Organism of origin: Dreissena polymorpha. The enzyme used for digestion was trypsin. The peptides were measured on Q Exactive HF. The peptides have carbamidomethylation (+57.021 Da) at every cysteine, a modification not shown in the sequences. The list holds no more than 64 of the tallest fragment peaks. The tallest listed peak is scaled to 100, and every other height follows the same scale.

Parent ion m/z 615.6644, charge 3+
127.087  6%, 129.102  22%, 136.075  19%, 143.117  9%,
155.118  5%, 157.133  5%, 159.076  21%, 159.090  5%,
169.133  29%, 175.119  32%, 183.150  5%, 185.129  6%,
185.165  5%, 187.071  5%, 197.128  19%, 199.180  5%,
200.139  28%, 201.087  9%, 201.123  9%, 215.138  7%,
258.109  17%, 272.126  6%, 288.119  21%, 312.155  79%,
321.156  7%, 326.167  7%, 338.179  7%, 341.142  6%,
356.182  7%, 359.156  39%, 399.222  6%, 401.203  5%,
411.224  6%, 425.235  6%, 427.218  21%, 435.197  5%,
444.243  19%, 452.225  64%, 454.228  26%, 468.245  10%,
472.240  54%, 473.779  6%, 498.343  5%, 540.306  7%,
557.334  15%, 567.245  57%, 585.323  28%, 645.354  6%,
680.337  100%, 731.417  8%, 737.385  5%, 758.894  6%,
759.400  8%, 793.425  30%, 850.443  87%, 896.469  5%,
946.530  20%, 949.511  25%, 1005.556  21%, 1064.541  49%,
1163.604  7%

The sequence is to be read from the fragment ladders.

Precursor: m/z 615.6644; charge: 3+; neutral mass: 1843.971 Da.

y series, C-terminal residue first, counted from water plus a proton (19.018):
y1 175.119: +156.101 = R
y2 338.179: +163.060 = Y
y3 452.225: +114.046 = N
y5 680.337: +228.112 = a gap, perhaps D + L/I, or E + V, or M + P
y6 793.425: +113.088 = L/I
y7 850.443: +57.018 = G
y8 949.511: +99.068 = V
y9 1064.541: +115.030 = D
y10 1163.604: +99.063 = V
Between the last y ion and the whole peptide (MH+): 681.37 = an unresolved gap

b ladder from the N-terminus, baseline proton = 1.007:
b2 159.076: +158.069 = a gap, perhaps A + S, or G + T
b3 288.119: +129.043 = E
b4 359.156: +71.037 = A
b5 472.240: +113.084 = L/I
b6 585.323: +113.083 = L/I
b(n) 896.469: +311.146 = an unresolved gap

The complement of y 1163.604 lies 97.06 from b 585.323: P

Together the steps give {158.069}EALLPVDVGL{228.112}NYR, with each open stretch written as its mass. Mass does not tell L from I, so L stands for either.

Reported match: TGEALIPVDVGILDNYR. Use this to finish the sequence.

- TG: calculated 158.069, observed 158.069
- LD: calculated 228.111, observed 228.112
Total: 1843.968 Da calculated, 1843.971 Da from the precursor.

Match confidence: very strong
Fragment assignments: 175.119: y1 +R, 338.179: y2 +Y, 452.225: y3 +N, 680.337: y5 +LD, 793.425: y6 +I, 850.443: y7 +G, 949.511: y8 +V, 1064.541: y9 +D, 1163.604: y10 +V, 159.076: b2 +TG, 288.119: b3 +E, 359.156: b4 +A, 472.240: b5 +L, 585.323: b6 +I, 896.469: b9 +PVD, 321.156: y2-NH3, 435.197: y3-NH3, 341.142: b4-H2O, 454.228: b5-H2O, 444.243: a5, 157.133: int. AL-CO, 169.133: int. PV-CO, 185.129: int. AL, 187.071: int. GE, 197.128: int. PV, 201.087: int. EA, 258.109: int. GEA, 272.126: int. DVG, 312.155: int. PVD, 399.222: int. GILD, 411.224: int. PVDV, 468.245: int. PVDVG, 136.075: immonium Y